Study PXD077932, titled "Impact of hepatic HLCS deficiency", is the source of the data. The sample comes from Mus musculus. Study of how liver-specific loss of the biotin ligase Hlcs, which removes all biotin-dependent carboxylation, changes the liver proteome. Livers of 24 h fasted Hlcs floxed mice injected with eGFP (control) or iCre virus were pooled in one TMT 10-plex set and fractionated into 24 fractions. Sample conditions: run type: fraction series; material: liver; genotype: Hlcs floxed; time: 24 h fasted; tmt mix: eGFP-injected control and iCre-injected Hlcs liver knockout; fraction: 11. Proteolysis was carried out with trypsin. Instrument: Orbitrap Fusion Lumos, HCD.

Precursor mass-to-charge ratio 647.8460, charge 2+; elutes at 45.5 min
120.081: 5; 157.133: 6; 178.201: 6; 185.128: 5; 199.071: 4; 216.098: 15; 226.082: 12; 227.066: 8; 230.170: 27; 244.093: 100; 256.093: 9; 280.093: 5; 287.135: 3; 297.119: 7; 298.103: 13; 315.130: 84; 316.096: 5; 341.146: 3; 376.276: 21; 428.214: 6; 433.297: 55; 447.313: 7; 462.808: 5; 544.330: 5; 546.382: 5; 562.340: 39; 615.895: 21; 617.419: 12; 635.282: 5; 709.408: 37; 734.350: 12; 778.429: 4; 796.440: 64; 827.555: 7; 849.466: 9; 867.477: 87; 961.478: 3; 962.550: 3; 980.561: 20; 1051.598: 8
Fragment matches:
- imm. F, 120.08
- int AI-CO, 157.13
- int AI, 185.13
- a2, 216.10
- b2-H2O, 226.08
- b2-NH3, 227.07
- intact tag, 230.17
- b2, 244.09
- a3, 287.14
- b3-H2O, 297.12
- b3-NH3, 298.10
- b3, 315.13
- y1, 376.28
- b4, 428.21
- y2, 433.30
- y3-H2O, 544.33
- y3, 562.34
- y4, 709.41
- y5-H2O, 778.43
- y5, 796.44
- y6-H2O, 849.47
- y6, 867.48
- y7-H2O, 962.55
- y7, 980.56
- y8, 1051.60
Peptide call: NEAIASFEGK(tmt)
Estimated confidence: 0.99
Monoisotopic mass: 1293.6768 Da | Precursor neutral mass: 1293.677 Da | Stretches of unproven order: N1-E2